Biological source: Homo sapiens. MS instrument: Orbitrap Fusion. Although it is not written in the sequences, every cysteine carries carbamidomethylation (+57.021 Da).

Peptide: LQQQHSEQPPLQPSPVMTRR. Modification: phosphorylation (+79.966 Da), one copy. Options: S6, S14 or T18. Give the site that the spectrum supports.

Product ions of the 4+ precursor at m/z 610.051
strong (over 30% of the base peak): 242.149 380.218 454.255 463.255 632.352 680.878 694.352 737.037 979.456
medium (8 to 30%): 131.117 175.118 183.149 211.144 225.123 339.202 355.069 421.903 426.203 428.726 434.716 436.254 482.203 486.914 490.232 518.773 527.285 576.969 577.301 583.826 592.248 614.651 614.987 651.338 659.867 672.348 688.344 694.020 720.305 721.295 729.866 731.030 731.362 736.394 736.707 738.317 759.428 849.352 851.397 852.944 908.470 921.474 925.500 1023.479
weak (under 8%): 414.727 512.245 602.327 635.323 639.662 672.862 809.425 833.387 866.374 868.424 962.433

ion(s): y6 2+ at 380.218 and y6 at 759.428 | fits: S14 | does not fit: T18. There is a fit between y12 2+ at 729.866, b7 at 851.397 and b8 at 979.456 and S14, and none between y12 2+ at 729.866, b7 at 851.397 and b8 at 979.456 and S6. The site is S14: LQQQHSEQPPLQPS[Phospho]PVMTRR.

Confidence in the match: very strong
Matched peaks:
175.118  y1
759.428  y6
380.218  y6 2+
1023.479  y8
512.245  y8 2+
729.866  y12 2+
486.914  y12 3+
242.149  b2
635.323  b5
851.397  b7
426.203  b7 2+
979.456  b8
490.232  b8 2+
414.727  y7-H3PO4 2+
925.500  y8-H3PO4
463.255  y8-H3PO4 2+
527.285  y9-H3PO4 2+
583.826  y10-H3PO4 2+
632.352  y11-H3PO4 2+
680.878  y12-H3PO4 2+
809.425  y14-H3PO4 2+
852.944  y15-H3PO4 2+
921.474  y16-H3PO4 2+
225.123  b2-NH3
833.387  b7-H2O
962.433  b8-NH3
183.149  internal-PL-CO
211.144  internal-PL
339.202  internal-PLQ
436.254  internal-QPPL
482.203  internal-QHSE